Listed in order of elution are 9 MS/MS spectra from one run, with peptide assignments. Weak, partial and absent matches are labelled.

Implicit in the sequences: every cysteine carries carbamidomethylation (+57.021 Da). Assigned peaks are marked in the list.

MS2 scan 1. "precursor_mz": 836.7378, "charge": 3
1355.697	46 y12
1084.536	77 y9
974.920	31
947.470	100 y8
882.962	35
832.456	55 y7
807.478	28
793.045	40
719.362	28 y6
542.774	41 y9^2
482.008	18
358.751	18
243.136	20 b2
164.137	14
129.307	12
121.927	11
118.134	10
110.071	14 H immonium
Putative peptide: LENSN(deam)GEHTAVATVHDISDTIQR (0.75); or LEN(deam)SNGEHTAVATVHDISDTIQR (0.15)
Protein: ATP-dependent Clp protease ATP-binding subunit ClpL (clpL, Q99R88)

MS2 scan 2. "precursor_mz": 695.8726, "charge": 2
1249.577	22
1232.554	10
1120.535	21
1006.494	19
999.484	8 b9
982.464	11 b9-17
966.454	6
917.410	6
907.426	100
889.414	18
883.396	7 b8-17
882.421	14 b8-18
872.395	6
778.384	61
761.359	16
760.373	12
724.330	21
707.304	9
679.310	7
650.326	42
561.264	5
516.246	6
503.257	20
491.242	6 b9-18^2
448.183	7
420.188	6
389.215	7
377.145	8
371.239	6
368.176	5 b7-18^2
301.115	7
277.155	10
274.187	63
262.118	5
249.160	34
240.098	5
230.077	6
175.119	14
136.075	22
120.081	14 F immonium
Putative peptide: QLDTASHFVLIF (0.50); or other (0.50)

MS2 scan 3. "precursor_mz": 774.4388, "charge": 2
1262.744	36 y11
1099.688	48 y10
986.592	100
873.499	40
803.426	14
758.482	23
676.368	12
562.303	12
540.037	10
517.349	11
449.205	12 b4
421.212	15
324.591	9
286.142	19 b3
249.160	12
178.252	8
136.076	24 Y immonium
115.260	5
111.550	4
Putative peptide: GDLYVDIKVVTPTK (0.30); or other (0.70)

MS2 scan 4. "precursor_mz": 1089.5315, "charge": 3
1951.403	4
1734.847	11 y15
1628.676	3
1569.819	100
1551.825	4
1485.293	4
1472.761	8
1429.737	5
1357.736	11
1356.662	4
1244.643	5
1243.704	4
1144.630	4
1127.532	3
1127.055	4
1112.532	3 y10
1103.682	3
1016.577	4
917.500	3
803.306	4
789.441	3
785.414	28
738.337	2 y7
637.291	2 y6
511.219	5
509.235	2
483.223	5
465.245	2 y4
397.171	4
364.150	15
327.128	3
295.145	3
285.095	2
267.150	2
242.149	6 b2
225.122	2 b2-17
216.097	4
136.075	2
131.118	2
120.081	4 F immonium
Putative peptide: IQSQVTIEDGFENAPHAFK(ac)NLFTGDNFGK (0.30); or other (0.70)

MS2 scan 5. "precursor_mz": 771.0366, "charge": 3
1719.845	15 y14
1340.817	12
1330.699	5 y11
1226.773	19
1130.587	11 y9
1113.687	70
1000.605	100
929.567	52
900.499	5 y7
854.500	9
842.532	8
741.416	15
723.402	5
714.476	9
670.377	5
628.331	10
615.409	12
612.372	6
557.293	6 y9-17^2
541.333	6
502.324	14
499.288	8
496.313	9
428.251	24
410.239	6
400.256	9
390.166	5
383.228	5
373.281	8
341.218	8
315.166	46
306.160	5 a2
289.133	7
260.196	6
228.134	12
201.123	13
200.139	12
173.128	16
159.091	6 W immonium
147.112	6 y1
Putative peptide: WFEEPYESLTELQHLFDK (0.70); or other (0.30)

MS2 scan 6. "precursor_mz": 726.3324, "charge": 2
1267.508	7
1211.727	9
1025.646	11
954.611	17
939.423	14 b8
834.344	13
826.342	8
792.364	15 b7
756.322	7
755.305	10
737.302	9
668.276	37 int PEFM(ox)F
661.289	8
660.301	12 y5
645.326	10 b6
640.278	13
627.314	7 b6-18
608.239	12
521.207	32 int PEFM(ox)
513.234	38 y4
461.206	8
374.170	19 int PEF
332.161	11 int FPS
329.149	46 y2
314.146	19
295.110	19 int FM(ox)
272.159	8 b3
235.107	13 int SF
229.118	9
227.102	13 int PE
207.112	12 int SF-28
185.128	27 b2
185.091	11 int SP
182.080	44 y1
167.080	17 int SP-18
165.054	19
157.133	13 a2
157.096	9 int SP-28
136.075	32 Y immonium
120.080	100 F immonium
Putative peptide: IASPEFM(ox)FPSFY (0.99)
Elemental formula: C71H94N12O19S; Calculated mass: 1450.6479 Da; Explained intensity: 76%; Protein: Amidophosphoribosyltransferase (purF, P65831); Residues whose order the peaks leave open: I1-A2, P4-F6, P9-S10

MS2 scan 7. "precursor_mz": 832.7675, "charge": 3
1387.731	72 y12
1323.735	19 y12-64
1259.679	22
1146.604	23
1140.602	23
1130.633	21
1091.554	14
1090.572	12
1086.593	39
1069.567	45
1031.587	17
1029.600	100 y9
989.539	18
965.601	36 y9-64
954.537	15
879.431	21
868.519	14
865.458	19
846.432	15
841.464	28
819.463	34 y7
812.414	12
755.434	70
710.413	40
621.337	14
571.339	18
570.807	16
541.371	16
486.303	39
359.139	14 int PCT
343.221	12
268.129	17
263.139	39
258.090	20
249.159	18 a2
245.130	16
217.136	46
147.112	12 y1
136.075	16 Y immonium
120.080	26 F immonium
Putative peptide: LYIDEQTFVPCTPLGIM(ox)EILK (0.40); or other (0.60)

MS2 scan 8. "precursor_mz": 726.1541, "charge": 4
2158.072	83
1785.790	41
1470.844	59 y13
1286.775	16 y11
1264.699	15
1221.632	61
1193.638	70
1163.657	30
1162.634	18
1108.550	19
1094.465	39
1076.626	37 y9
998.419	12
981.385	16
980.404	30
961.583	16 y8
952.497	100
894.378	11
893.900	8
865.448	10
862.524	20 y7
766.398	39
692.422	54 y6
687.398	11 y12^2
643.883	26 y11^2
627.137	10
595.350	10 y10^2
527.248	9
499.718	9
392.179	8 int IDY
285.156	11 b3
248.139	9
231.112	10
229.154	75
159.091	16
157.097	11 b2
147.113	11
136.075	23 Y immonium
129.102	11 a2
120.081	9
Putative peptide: GVQLMLDAVIDYLPSPLDVK(ac)PIIGHR (0.40); or other (0.60)

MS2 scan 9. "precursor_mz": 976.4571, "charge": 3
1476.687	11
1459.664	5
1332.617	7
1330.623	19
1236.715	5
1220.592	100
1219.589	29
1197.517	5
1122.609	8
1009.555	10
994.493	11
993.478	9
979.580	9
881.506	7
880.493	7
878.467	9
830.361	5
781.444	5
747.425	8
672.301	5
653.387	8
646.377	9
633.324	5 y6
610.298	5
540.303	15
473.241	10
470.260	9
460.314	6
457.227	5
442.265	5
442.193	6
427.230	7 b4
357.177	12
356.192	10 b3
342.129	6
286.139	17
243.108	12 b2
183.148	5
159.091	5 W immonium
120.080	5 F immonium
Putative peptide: NQLAPGTEGGFTTYWPTNEVMPIFDAA (0.60); or other (0.40)

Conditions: Derived from Staphylococcus aureus. The study asks how Staphylococcus aureus maintains population fitness in stationary phase after growth with excess glucose, proposing that acetate-induced protein damage triggers ClpXP-dependent cell death by degrading antioxidant capacity. Proteomes of a clpP mutant and wild type were compared in stationary phase, with three biological replicates per group. 100 µg protein reduced (DTT), alkylated (iodoacetamide), trypsin digested, C18 cleaned; 500 ng on 50 cm PepMap C18 nanoLC, 155 min gradient; Orbitrap Fusion Lumos DDA, HCD, MS1 120k, MS2 30k. Protease for the digest: trypsin. Instrument | Orbitrap Fusion Lumos.